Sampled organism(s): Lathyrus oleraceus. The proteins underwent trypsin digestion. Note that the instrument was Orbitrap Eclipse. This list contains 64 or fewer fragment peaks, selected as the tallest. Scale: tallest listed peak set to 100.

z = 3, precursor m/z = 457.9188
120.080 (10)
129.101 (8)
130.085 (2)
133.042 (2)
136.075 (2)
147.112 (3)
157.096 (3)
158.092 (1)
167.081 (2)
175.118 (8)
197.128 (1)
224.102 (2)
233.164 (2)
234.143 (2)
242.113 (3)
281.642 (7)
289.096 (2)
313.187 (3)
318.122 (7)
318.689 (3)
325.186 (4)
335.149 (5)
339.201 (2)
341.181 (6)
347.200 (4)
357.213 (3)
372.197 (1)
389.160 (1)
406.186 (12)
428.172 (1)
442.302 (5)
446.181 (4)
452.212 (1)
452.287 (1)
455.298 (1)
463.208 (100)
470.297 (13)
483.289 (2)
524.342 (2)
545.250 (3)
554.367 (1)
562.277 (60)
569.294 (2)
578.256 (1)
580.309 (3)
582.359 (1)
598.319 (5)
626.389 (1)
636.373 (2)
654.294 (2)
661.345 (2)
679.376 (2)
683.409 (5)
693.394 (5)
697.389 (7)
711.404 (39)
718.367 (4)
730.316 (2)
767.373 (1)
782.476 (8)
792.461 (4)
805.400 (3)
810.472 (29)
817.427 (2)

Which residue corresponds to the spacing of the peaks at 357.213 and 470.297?
Gap of 113.084 observed, consistent with residue mass 113.084 for leucine or isoleucine (L/I).

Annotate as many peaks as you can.
175.118 -> y1 +R, 335.149 -> y2 +C(+57.02), 406.186 -> y3 +A, 463.208 -> y4 +G, 562.277 -> y5 +V, 281.642 -> y5^2+, 661.345 -> y6 +V, 718.367 -> y7 +G, 805.400 -> y8 +S, 357.213 -> b3 +KLD, 470.297 -> b4 +I, 711.404 -> b7 +PSG, 810.472 -> b8 +V, 158.092 -> y1-NH3, 318.122 -> y2-NH3, 389.160 -> y3-NH3, 446.181 -> y4-NH3, 545.250 -> y5-NH3, 339.201 -> b3-H2O, 452.287 -> b4-H2O, 636.373 -> b6-H2O, 318.689 -> b6-H2O^2+, 693.394 -> b7-H2O, 347.200 -> b7-H2O^2+, 792.461 -> b8-H2O, 442.302 -> a4, 683.409 -> a7, 782.476 -> a8, 129.101 -> GV-CO internal, 157.096 -> GV internal, 224.102 -> PSG-H2O internal, 242.113 -> PSG internal, 289.096 -> GAC(+57.02) internal, 313.187 -> GVVG internal, 341.181 -> PSGV internal, 133.042 -> Imm-C(cam)

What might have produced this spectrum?
KLDIPSGVVGAC(+57.02)R [very high]

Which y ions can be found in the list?
y1, y2, y3, y4, y5, y6, y7 and y8.